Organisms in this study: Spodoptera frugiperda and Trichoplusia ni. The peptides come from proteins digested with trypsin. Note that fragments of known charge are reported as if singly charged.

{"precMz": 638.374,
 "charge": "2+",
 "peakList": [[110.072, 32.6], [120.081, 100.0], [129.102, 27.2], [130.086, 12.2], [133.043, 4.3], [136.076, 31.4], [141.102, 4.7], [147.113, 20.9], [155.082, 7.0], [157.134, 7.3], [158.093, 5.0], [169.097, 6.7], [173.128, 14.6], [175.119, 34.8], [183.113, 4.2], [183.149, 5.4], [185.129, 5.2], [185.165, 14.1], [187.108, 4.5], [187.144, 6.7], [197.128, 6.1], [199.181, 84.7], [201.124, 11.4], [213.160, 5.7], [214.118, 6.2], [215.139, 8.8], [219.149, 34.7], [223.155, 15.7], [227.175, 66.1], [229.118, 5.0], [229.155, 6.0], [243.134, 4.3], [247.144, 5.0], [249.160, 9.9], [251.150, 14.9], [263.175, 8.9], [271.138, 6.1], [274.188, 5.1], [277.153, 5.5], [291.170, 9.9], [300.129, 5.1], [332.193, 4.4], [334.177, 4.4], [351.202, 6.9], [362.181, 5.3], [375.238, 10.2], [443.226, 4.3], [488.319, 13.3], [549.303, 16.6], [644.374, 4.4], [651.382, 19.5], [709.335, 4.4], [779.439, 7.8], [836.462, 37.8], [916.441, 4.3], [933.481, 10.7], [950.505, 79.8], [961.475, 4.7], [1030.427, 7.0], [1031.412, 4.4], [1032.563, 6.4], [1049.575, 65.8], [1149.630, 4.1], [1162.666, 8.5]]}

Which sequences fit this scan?
ILVNGQYLTVR
Assignment confidence: 99%
Other contenders: none

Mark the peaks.
  199.18 a2
  950.51 y8
  227.18 b2
  1049.58 y9
  836.46 y7
  175.12 y1
  136.08 imm(Y)
  651.38 y5
  173.13 int(TV-CO)
  185.17 int(LV-CO)
  488.32 y4
  201.12 int(TV)
  933.48 y8-NH3
  375.24 y3
  249.16 int(YL-CO)
  215.14 int(LT)
  1162.67 y10
  779.44 y6
  187.14 int(LT-CO)
  214.12 int(VN)
  197.13 int(LT-H2O)
  271.14 int(VNG)
  213.16 int(LV)
  277.15 int(YL)
  300.13 int(NGQ)
  274.19 y2
  158.09 y1-NH3
  183.11 int(TV-H2O)